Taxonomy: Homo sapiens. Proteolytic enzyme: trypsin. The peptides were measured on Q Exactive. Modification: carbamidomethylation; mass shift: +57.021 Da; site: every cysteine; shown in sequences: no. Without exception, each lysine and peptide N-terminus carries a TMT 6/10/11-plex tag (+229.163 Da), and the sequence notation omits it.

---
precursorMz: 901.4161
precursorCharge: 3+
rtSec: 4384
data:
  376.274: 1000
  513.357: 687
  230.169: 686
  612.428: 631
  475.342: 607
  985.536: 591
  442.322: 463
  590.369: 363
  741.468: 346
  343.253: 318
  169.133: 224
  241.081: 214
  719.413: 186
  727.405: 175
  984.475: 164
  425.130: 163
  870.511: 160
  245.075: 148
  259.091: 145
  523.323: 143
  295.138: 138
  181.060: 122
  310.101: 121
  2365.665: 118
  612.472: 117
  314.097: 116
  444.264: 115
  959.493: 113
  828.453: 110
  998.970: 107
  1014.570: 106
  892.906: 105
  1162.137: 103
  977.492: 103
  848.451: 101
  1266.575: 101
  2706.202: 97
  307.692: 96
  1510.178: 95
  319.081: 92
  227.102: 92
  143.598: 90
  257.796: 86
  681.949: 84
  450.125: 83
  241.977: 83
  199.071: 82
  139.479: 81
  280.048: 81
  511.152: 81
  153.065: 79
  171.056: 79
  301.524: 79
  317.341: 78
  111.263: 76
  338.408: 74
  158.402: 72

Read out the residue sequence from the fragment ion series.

With a charge of 3+, the precursor at m/z 901.4161 amounts to 2701.226 Da as a neutral molecule.

We read the y series from the C-terminus, starting from water plus a proton (19.018):
y1 376.274: +357.256 = K(+229.16)
y2 475.342: +99.068 = V
y3 590.369: +115.027 = D
y4 719.413: +129.044 = E
y5 848.451: +129.038 = E
y6 977.492: +129.041 = E
Whole peptide (MH+) minus the last y ion: 1724.74 = a stretch that the mass alone does not identify

b series, read from the N-terminus, starting from a proton (1.007):
b1 343.253: +342.246 = L/I with the terminal +229.16
b2 442.322: +99.069 = V
b3 513.357: +71.035 = A
b4 612.428: +99.071 = V
b5 741.468: +129.040 = E
b6 870.511: +129.043 = E
b7 985.536: +115.025 = D

b 985.536 plus y 977.492 differs from the neutral mass plus two protons by 740.21 = a stretch that the mass alone does not identify

Sequence with mass gaps: LVAVEED<gap 740.21>EEEDVK. Leu and Ile weigh the same, so both are written L.

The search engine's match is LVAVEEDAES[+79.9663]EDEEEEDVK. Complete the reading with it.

The gap of 740.21 is AES[+79.9663]EDE, calculated 740.190.
Its calculated mass is 2701.215 Da, and the precursor gives 2701.226.

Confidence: firm, 99%
Peak annotations:
mz,ion
230.169,cleaved tag
241.081,internal EE-H2O
245.075,internal ED
259.091,internal EE
343.253,b1
376.274,y1
442.322,b2
475.342,y2
513.357,b3
590.369,y3
612.428,b4
719.413,y4
741.468,b5
848.451,y5
870.511,b6
959.493,y6-H2O
977.492,y6
985.536,b7